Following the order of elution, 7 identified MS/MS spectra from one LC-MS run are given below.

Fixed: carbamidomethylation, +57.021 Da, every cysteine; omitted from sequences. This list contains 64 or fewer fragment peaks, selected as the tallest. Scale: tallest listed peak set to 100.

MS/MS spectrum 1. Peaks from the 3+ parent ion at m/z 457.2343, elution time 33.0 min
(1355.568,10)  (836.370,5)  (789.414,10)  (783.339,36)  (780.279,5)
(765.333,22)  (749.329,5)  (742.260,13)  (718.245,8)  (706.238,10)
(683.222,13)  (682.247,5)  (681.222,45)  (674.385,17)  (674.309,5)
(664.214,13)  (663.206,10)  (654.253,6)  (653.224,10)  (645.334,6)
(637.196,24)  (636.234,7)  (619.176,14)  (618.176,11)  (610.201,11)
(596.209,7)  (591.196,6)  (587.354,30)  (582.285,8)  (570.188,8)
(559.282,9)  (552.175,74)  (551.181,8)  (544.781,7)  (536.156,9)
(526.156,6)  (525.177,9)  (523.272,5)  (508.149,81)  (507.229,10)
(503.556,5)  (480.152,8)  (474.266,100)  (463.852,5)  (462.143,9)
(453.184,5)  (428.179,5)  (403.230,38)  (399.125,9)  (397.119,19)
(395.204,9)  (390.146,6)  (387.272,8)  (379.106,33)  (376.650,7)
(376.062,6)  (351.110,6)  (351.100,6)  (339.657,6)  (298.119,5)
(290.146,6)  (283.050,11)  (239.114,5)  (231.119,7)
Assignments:
* 290.146 = y2 +DR
* 403.230 = y3 +L
* 474.266 = y4 +A
* 587.354 = y5 +I
* 674.385 = y6 +S
* 789.414 = y7 +D
* 395.204 = b3 +KHE
* 783.339 = b6 +WDS
* 339.657 = b5-18^2
* 765.333 = b6-18
Proposed sequence: KHEWDSIALDR
Estimated probability: 0.99
Monoisotopic mass: 1368.6786 Da
Error: +1.8 ppm
Cleavages seen: 7 of 10
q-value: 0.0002
Observed mass: 1368.681 Da

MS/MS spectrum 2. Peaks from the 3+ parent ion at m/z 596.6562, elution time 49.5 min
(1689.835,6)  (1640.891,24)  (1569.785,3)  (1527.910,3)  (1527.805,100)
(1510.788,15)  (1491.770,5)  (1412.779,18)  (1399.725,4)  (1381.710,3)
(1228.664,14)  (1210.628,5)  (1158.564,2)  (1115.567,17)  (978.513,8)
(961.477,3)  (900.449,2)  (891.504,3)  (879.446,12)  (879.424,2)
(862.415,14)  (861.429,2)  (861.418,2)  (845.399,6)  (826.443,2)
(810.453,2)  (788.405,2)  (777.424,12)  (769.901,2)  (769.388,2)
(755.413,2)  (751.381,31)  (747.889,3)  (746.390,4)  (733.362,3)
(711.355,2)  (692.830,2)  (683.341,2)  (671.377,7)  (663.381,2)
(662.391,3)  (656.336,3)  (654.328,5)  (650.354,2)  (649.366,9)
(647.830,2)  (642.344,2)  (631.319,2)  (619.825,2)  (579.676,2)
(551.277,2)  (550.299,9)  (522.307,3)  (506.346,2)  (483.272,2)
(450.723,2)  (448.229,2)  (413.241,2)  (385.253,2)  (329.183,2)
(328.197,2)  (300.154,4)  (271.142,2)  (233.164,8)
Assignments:
* 483.272 = y4
* 654.328 = y6 +GN
* 751.381 = y7 +P
* 879.446 = y8 +Q
* 978.513 = y9 +V
* 1115.567 = y10 +H
* 1228.664 = y11 +L
* 671.377 = y12^2 +I
* 1412.779 = y13 +A
* 1527.805 = y14 +D
* 1640.891 = y15 +L
* 810.453 = b7
* 328.197 = y3-18
* 329.183 = y3-17
* 862.415 = y8-17
* 961.477 = y9-17
* 1510.788 = y14-17
* 755.413 = y14-18^2
* 891.504 = b8-18
* 233.164 = a2
* 300.154 = int. LDA
* 413.241 = int. LDAI
Proposed sequence: FLDAILHVQPGNHQAK
Estimated probability: 0.99
Monoisotopic mass: 1786.9479 Da
Error: -0.6 ppm
Cleavages seen: 11 of 15
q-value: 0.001
Observed mass: 1786.947 Da

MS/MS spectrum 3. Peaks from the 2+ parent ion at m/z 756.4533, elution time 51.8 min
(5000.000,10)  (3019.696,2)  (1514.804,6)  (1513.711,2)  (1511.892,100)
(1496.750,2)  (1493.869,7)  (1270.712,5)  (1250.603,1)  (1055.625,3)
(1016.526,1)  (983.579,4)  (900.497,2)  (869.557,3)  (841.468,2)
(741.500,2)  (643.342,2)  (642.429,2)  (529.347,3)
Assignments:
* 529.347 = y4
* 642.429 = y5 +I
* 741.500 = y6 +V
* 869.557 = y7 +Q
* 1055.625 = y9 +AD
* 1270.712 = y11 +SQ
* 643.342 = b6
* 1511.892 = parent
Proposed sequence: KLSQADQVIQILR
Estimated probability: 0.90
Monoisotopic mass: 1510.8831 Da
Error: +5.9 ppm
Cleavages seen: 6 of 12
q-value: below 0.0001
Observed mass: 1510.892 Da

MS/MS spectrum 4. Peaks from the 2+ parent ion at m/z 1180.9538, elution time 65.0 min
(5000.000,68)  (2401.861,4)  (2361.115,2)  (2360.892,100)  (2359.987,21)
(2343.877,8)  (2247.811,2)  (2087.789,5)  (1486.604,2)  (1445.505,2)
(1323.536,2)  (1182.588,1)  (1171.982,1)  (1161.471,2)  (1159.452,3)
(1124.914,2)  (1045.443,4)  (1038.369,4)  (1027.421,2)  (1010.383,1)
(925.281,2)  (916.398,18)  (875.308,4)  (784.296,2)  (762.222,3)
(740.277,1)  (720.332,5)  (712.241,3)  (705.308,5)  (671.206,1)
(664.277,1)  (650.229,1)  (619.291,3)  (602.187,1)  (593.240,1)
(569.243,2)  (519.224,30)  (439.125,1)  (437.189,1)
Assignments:
* 519.224 = y4
* 705.308 = y5 +W
* 916.398 = y7 +PN
* 1045.443 = y8 +E
* 1323.536 = y10 +YD
* 1486.604 = y11 +Y
* 2087.789 = y15
* 2247.811 = y16 +C
* 437.189 = b3 +ICY
* 712.241 = b5 +DC
* 875.308 = b6 +Y
* 1038.369 = b7 +Y
* 1445.505 = b10 +YDE
* 1027.421 = y8-18
* 1010.383 = a7
* 2360.892 = parent
* 650.229 = int. CYYY
Proposed sequence: ICYDCYYYDEPNWPCDK
Estimated probability: 0.99
Monoisotopic mass: 2359.8860 Da
Error: +3.0 ppm
Cleavages seen: 10 of 16
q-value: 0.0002
Observed mass: 2359.893 Da

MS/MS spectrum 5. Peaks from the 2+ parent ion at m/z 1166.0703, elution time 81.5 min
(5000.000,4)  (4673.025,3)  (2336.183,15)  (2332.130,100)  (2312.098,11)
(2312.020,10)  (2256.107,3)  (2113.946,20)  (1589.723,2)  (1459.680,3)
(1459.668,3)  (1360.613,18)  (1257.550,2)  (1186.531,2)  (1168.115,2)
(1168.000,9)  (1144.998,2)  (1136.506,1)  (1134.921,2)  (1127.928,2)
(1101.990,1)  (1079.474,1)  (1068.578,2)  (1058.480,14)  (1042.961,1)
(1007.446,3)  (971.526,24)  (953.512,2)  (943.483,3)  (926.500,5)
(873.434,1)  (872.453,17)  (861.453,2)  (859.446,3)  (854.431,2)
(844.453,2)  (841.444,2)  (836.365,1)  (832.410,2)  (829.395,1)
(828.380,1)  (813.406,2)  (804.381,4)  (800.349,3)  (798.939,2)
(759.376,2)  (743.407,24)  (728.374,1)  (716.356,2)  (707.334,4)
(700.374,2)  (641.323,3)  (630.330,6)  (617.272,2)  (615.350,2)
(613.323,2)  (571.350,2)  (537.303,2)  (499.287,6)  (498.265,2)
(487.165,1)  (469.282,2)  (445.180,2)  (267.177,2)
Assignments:
* 707.334 = y6
* 1007.446 = y9 +AND
* 1360.613 = y12 +PQQ
* 1459.680 = y13 +V
* 499.287 = b5
* 630.330 = b6 +M
* 743.407 = b7 +I
* 872.453 = b8 +E
* 971.526 = b9 +V
* 1068.578 = b10 +P
* 953.512 = b9-18
Proposed sequence: SALQVMIEVPQQANDMMNVGR
Estimated probability: 0.90
Monoisotopic mass: 2330.1181 Da
Error: +3.4 ppm
Cleavages seen: 8 of 20
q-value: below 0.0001
Observed mass: 2330.126 Da

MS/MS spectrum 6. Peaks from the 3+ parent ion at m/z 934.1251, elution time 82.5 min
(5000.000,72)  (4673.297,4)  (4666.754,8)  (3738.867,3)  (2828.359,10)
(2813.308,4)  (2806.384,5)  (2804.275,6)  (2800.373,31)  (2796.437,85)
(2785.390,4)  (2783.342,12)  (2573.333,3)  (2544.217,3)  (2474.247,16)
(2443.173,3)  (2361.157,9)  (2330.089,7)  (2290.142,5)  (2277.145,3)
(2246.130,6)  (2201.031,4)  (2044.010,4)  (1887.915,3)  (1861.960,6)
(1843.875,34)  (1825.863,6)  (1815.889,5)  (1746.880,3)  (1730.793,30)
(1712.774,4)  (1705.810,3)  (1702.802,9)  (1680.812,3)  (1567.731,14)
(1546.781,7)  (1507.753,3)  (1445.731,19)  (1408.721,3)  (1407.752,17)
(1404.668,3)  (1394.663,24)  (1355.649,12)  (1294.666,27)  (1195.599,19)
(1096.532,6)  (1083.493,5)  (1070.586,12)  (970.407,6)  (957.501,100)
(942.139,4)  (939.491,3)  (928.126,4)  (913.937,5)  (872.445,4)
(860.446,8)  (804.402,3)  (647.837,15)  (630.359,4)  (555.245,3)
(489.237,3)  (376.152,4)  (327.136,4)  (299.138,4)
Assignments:
* 630.359 = y5
* 860.446 = y7 +TE
* 957.501 = y8 +P
* 1070.586 = y9 +L
* 1445.731 = y12 +PDY
* 1546.781 = y13 +T
* 2246.130 = y19
* 2361.157 = y20 +D
* 2474.247 = y21 +L
* 327.136 = b2 +YY
* 555.245 = b4 +LD
* 1355.649 = b11
* 1567.731 = b13 +PD
* 1730.793 = b14 +Y
* 1843.875 = b15 +L
* 939.491 = y8-18
* 1712.774 = b14-18
* 1825.863 = b15-18
* 913.937 = b15-17^2
* 299.138 = a2
* 1702.802 = a14
* 1815.889 = a15
* 928.126 = parent-18^3
* 2800.373 = parent
* 376.152 = int. PDY
* 489.237 = int. PDYL
Proposed sequence: YYLDSIDRIDTPDYLPTEQDVLR
Estimated probability: 0.90
Monoisotopic mass: 2799.3603 Da
Error: -2.4 ppm
Cleavages seen: 10 of 22
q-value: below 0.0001
Observed mass: 2799.353 Da

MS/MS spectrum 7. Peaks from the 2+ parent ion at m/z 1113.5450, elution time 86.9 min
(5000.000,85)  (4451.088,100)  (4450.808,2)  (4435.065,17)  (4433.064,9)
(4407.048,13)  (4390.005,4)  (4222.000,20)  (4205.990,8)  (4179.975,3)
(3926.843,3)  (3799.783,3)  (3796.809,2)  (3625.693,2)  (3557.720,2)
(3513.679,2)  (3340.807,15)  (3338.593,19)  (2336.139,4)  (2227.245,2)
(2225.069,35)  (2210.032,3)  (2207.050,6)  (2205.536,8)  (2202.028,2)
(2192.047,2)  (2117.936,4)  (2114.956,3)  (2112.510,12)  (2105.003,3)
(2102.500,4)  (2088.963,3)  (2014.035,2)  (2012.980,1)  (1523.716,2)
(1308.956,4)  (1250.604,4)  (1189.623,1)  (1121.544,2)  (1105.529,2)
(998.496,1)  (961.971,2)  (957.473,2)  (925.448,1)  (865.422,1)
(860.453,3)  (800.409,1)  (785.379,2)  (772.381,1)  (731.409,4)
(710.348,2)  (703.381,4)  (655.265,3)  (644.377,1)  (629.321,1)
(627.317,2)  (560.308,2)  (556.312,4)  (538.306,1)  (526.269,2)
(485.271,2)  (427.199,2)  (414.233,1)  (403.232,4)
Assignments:
* 403.232 = y3 +VER
* 644.377 = y5 +QL
* 731.409 = y6 +S
* 860.453 = y7 +E
* 1121.544 = y9 +NF
* 1250.604 = y10 +E
* 1523.716 = y12 +CI
* 414.233 = b4
* 485.271 = b5 +A
* 556.312 = b6 +A
* 703.381 = b7 +F
* 1105.529 = b10 +CIE
* 961.971 = y16-18^2
* 538.306 = b6-18
Proposed sequence: ATLQAAFCIENFESQLVER
Estimated probability: 0.90
Monoisotopic mass: 2225.0787 Da
Error: -1.4 ppm
Cleavages seen: 10 of 18
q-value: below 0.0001
Observed mass: 2225.075 Da

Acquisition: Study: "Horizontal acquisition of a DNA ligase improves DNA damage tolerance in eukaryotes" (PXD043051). Sample from Adineta vaga. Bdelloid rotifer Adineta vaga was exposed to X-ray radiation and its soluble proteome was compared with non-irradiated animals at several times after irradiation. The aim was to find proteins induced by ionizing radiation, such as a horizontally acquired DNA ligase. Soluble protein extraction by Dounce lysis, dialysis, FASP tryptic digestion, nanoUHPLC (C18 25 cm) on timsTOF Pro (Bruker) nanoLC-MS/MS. Sample details: material: whole animal soluble protein extract. Protease for the digest: trypsin. For these measurements the instrument was timsTOF Pro.